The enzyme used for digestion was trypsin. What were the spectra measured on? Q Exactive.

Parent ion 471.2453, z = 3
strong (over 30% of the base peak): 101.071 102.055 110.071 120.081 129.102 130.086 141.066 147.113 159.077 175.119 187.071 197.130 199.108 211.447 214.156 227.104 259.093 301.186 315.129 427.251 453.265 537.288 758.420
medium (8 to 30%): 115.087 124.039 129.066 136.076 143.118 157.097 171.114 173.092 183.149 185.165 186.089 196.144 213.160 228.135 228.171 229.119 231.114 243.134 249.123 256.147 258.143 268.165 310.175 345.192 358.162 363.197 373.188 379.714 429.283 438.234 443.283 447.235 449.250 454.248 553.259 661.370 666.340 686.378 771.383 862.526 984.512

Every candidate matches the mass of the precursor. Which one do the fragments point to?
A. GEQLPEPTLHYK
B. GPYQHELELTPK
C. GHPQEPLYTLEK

It is A, GEQLPEPTLHYK. The number of matched b and y ions is 9 for A, 1 for B and 1 for C.

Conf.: 99%
Peaks accounted for:
101.07  Q immonium
102.06  E immonium
110.07  H immonium
129.10  y1-H2O+
130.09  y1-NH3+
136.08  Y immonium
147.11  y1+
159.08  a2+
187.07  b2+
310.18  y2+
315.13  b3+
379.71  y6++
447.24  y3+
449.25  internal-PTLH
661.37  y5+
758.42  y6+
984.51  y8+